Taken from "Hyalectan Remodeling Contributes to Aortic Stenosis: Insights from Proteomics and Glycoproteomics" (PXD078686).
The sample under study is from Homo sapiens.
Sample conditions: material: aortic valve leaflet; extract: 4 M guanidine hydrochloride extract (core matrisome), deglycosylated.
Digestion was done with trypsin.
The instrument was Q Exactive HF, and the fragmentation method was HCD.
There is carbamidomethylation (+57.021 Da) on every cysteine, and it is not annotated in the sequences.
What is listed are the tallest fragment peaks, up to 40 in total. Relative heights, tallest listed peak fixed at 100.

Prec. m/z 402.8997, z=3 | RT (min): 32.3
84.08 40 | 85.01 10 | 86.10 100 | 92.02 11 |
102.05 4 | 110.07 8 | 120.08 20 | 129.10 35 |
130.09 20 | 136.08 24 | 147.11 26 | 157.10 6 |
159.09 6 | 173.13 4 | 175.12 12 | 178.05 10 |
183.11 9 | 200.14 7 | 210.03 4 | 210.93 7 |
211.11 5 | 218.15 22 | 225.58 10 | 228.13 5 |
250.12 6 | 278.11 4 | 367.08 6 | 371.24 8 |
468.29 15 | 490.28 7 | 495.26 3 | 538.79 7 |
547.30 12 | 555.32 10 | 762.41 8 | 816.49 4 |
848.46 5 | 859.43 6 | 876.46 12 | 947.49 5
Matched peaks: 84.08 K-NH3 immonium, 86.10 L/I immonium, 102.05 E immonium, 129.10 y1-H2O, 130.09 y1-NH3, 136.08 Y immonium, 147.11 y1, 200.14 a2, 211.11 b2-NH3, 218.15 y2, 228.13 b2, 250.12 internal-NY-CO, 278.11 internal-NY, 490.28 y8++, 538.79 y9-NH3++, 547.30 y5, 816.49 y7
Interpretation: LNYLRISEAK - 0.99
Molecular formula: C54H91N15O16; Precursor error: +0.4 ppm; Intensity explained: 63%; Source protein: Biglycan (BGN, P21810); Residues: 210-219; Species: Homo sapiens; Precursor neutral mass: 1205.677 Da